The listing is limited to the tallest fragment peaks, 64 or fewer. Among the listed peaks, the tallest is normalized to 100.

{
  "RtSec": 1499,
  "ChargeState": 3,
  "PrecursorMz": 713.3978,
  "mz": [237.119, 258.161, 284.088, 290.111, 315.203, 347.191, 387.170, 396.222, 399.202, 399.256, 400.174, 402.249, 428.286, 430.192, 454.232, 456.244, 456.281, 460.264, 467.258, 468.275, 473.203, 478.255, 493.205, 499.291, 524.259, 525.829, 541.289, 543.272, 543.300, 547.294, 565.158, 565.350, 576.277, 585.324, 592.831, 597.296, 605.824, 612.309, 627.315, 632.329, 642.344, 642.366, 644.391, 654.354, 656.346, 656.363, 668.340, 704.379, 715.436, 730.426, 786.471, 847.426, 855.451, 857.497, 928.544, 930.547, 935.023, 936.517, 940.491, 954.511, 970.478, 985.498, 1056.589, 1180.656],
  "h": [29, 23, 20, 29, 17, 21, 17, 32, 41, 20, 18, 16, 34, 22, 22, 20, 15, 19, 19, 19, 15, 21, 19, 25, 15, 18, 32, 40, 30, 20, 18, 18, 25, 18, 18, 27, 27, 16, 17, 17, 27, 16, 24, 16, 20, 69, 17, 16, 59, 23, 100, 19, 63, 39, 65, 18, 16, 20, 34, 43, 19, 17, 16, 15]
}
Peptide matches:
- LSALAAEAQVQQAAAALALAEK | firm, 99%
Calculated mass: 2137.1743 Da
Precursor error: -1.3 ppm
Organism: Akkermansia muciniphila
Peak identities:
786.47 → y8
656.36 → b7
928.54 → y10
855.45 → b9
715.44 → y7
954.51 → b10
857.50 → y9
428.29 → a5
644.39 → y6
347.19 → y3
936.52 → b10-H2O
592.83 → y12(2+)
642.37 → y13(2+)
1056.59 → y11
456.28 → b5

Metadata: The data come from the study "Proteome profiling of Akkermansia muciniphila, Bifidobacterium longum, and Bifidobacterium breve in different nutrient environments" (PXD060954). The sample was sourced from Akkermansia muciniphila ATCC BAA-835. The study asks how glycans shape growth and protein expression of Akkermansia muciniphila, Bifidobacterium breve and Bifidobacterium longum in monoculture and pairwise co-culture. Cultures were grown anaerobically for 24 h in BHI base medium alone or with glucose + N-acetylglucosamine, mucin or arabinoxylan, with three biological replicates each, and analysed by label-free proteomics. Recorded for this sample: strain: ATCC BAA-835; treatment: monoculture; medium: BHI base medium; material: cell pellet; time: 24 h. Digest: trypsin. MS instrument: timsTOF Pro.